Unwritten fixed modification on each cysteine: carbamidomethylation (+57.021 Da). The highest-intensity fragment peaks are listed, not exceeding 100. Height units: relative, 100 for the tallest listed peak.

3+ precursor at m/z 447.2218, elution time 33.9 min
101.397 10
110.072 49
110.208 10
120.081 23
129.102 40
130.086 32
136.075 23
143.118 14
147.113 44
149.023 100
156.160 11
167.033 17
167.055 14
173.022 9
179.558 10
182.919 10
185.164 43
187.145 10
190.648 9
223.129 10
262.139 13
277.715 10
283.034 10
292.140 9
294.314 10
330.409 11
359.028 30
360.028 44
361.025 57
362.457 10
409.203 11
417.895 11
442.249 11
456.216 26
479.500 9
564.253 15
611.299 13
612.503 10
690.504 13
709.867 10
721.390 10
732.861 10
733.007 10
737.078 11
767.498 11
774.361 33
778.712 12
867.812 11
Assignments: y1 +K = 147.113, y2 +D = 262.139, y3 +F = 409.203, y5 +TT = 611.299, y6 +Y = 774.361, y7 2+ +H = 456.216, y9 2+ +SE = 564.253, y1-H2O = 129.102, y1-NH3 = 130.086, a2 = 185.164, immonium H = 110.072, immonium F = 120.081, immonium Y = 136.075
Leading candidate: IVSEHYTTFDK
Confidence: confident
Not ruled out: none in contention
Modified residues: none; Theoretical neutral mass: 1338.6456 Da; Neutral mass: 1338.644 Da; Order not fixed by the main ion series: I1-V2, S3-E4

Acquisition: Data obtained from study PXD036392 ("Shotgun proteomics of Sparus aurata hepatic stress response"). Organism: Sparus aurata. The proteins were cleaved with trypsin. Mass spectrometer: Q Exactive.